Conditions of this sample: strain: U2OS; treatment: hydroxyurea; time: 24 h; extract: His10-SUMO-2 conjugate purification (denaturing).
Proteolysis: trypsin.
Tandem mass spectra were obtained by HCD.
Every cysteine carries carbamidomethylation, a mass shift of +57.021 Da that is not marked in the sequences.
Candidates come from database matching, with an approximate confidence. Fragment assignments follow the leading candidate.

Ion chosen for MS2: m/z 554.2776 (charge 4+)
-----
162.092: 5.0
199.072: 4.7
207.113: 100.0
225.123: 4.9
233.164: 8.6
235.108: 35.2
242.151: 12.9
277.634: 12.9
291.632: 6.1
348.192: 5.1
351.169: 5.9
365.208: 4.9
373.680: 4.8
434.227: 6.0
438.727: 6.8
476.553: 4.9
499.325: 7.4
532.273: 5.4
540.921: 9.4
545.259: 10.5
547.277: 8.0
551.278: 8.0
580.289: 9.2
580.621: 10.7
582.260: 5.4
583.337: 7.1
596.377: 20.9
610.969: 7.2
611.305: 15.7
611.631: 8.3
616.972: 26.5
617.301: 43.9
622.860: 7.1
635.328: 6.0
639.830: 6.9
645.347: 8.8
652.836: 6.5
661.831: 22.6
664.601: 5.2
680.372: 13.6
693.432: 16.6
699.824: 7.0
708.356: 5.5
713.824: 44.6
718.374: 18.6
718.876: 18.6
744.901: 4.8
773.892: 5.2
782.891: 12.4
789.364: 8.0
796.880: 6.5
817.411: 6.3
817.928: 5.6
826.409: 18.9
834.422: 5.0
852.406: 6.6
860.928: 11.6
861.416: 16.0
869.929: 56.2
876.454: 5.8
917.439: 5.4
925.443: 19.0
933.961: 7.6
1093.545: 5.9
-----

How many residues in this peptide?
Residues: 19.

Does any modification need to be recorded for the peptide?
No modification to report.

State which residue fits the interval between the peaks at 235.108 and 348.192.
A gap of 113.084 fits leucine or isoleucine (L/I), residue mass 113.084.

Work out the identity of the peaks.
y4 434.23, y9 1093.55, y9(2+) 547.28, y10(2+) 611.31, y11(2+) 661.83, y12(2+) 718.37, y13(2+) 782.89, y14(2+) 826.41, y14(3+) 551.28, y15(2+) 869.93, y15(3+) 580.29, y16(2+) 933.96, b2 235.11, b3 348.19, y5-NH3(2+) 277.63, y11-H2O(2+) 652.84, y13-H2O(2+) 773.89, y14-H2O(2+) 817.41, y15-H2O(2+) 860.93, y15-NH3(2+) 861.42, y16-NH3(2+) 925.44, a2 207.11, internal IQ 242.15, y15(3+) M+1 580.62, y12(2+) M+1 718.88

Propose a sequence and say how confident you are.
SFIQSSELTQHQRTHTGEK [99%]

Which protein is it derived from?
Zinc finger protein 629 (ZNF629, Q9UEG4), residues 326 to 344.

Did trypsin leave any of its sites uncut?
The number of missed sites is 1: after R13.

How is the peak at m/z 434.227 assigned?
You are looking at y4 at m/z 434.227, which corresponds to the last 4 residues (TGEK), charge 1+.